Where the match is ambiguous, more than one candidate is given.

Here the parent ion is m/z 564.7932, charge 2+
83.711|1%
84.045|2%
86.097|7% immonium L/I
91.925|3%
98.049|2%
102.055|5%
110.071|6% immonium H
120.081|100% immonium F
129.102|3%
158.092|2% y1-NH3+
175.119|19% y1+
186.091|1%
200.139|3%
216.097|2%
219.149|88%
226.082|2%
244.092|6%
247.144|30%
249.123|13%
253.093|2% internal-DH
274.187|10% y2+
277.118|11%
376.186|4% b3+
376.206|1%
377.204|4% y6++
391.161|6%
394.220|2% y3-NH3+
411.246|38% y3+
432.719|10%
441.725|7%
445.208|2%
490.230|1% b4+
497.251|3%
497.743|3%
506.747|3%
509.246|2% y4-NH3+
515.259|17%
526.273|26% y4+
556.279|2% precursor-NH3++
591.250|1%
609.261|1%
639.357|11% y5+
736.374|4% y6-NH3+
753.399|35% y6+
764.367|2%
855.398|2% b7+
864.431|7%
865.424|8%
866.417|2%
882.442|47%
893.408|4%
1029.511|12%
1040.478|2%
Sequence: IFDNIDHVR, very strong
Elemental formula: C50H77N15O15 | Calculated monoisotopic mass: 1127.5724 Da | Share of listed intensity explained: 47% | Cleavages seen: 6 of 8 | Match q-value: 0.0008 | Taxon: Tepidimicrobium xylanilyticum | Neutral mass: 1127.572 Da | Order not shown by the fragments: I1-D3

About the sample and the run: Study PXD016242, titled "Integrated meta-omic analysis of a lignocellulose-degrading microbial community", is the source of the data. Peptides were generated by digestion with trypsin. Mass spectrometer: Q Exactive. Fragmentation method: HCD.